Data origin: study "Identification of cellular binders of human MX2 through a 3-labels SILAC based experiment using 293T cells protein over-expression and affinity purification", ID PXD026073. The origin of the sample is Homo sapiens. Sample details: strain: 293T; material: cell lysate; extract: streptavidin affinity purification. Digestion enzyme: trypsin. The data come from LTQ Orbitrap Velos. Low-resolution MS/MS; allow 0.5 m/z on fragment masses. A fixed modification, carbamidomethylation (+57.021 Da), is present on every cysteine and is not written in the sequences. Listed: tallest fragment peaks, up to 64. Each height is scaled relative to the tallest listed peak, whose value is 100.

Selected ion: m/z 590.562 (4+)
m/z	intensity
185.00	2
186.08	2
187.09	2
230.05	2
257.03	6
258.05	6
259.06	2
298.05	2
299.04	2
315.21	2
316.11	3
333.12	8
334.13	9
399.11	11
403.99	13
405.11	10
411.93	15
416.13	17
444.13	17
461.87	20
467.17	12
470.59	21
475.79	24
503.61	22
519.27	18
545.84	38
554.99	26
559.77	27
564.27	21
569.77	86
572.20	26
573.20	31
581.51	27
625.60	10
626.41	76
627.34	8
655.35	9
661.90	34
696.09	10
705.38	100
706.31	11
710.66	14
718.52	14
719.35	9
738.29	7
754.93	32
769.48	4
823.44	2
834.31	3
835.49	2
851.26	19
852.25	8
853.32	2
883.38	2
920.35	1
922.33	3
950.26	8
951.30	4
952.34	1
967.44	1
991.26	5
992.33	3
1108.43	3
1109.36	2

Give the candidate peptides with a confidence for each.
NDWHGGAIVSALSQTGSLFK[Label:13C(6)15N(2)]PR[Label:13C(6)15N(4)]
Confidence: confident
Runners-up: none

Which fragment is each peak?
y10²⁺ at 569.77; y11²⁺ at 626.41; y12²⁺ at 661.90; y13²⁺ at 705.38; y14²⁺ at 754.93; b2 at 230.05; b3 at 416.13; b6²⁺ at 334.13; b7 at 738.29; b8 at 851.26; b9 at 950.26; b9²⁺ at 475.79; b10²⁺ at 519.27; b11 at 1108.43; b11²⁺ at 554.99; b15²⁺ at 769.48; b3-NH3 at 399.11; b8-NH3 at 834.31; b11-H2O²⁺ at 545.84; a8 at 823.44; b8-NH3 iso1 at 835.49; b8 iso1 at 852.25; b9 iso1 at 951.30; b11 iso1 at 1109.36